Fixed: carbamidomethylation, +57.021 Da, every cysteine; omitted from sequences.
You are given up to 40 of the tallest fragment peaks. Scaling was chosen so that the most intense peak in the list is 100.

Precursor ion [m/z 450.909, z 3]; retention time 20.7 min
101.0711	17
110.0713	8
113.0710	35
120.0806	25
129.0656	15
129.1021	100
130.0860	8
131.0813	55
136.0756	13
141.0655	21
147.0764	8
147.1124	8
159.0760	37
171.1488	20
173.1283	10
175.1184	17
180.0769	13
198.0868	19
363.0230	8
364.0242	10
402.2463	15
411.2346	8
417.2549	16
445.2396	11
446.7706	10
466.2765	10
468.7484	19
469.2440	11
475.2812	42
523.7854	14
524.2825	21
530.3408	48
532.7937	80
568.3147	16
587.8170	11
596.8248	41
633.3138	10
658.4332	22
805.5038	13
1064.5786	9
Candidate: GTGAN[+0.9840]GSFKLNRK
P(correct): 0.99
Intensity explained: 75% | Protein match: Histone H1.10 (H1-10, Q92522) | Location: 107-119 | Observed mass: 1349.705 Da
Fragment annotation: 101.0711 internal-GA-CO, 120.0806 imm. F, 129.0656 internal-GA, 129.1021 y1-H2O, 130.0860 y1-NH3, 131.0813 a2, 141.0655 b2-H2O, 147.1124 y1, 159.0760 b2, 198.0868 b3-H2O, 417.2549 y3, 446.7706 y7²⁺, 466.2765 y8-H2O²⁺, 475.2812 y8²⁺, 523.7854 y9-H2O²⁺, 524.2825 y9-NH3²⁺, 530.3408 y4, 532.7937 y9²⁺, 568.3147 y10²⁺, 587.8170 y11-H2O²⁺, 596.8248 y11²⁺, 658.4332 y5, 805.5038 y6, 1064.5786 y9

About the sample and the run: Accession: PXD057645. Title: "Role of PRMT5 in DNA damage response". Material from Homo sapiens was analysed. The protease used was trypsin. MS instrument: Orbitrap Exploris 240 | fragmentation: HCD.